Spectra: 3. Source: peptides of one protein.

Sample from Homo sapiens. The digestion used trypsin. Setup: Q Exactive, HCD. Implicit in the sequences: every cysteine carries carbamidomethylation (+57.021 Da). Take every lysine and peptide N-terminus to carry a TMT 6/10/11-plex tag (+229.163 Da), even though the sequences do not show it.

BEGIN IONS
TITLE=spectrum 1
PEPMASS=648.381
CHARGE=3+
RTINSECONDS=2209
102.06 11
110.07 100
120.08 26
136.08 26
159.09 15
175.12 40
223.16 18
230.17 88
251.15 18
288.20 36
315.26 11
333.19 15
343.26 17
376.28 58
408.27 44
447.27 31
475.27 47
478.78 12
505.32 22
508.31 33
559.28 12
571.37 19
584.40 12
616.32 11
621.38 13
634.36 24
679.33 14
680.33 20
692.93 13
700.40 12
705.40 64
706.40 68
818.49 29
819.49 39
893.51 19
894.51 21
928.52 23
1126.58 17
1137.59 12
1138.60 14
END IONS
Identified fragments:
cleaved tag 230.17
y1+ 175.12
y7++ 508.31
b6+ 928.52
b3+ 571.37
b1+ 343.26
y3+ 333.19
b8++ 692.93
y5+ 559.28
a1+ 315.26
Imm-E 102.06
Best hit: IIDELN(deam)VKPEGTR (confidence 98%)

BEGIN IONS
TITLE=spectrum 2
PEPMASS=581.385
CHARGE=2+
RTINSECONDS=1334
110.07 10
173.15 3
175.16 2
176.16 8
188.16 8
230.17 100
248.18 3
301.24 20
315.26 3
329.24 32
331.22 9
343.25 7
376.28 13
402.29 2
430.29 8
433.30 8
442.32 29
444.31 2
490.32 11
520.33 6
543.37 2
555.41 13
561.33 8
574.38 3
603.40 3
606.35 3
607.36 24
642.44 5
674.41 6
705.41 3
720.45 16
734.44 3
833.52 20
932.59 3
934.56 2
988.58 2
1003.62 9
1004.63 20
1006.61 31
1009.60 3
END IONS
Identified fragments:
cleaved tag 230.17
b1+ 329.24
b2+ 442.32
y4+ 607.36
a1+ 301.24
y6+ 833.52
y5+ 720.45
y1+ 376.28
b3+ 555.41
y2+ 433.30
y3+ 520.33
b4+ 642.44
Best hit: VLISSGK (confidence 99%)

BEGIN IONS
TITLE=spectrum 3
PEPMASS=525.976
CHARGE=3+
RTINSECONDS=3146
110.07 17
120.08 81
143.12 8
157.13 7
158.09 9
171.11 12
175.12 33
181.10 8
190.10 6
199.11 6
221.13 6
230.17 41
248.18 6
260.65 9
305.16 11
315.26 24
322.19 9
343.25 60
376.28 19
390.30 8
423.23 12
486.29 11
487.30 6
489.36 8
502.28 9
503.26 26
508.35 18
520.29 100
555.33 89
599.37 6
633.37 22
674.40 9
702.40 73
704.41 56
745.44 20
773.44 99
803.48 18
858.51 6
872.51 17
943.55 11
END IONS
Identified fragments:
y4+ 520.29
b5+ 773.44
b3+ 555.33
Imm-F 120.08
b4+ 702.40
b1+ 343.25
y6+ 704.41
cleaved tag 230.17
y1+ 175.12
y4-NH3+ 503.26
a1+ 315.26
y5+ 633.37
a5+ 745.44
y7+ 803.48
b6+ 872.51
AV internal 171.11
y3+ 423.23
y2-NH3+ 305.16
b7+ 943.55
a4+ 674.40
y1-NH3+ 158.09
y4-H2O+ 502.28
y4++ 260.65
y2+ 322.19
PT-H2O internal 181.10
AV-CO internal 143.12
PT internal 199.11
Best hit: IPDFAVAIPTFR (confidence 99%)

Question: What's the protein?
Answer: Collagen alpha-3(VI) chain (COL6A3, P12111).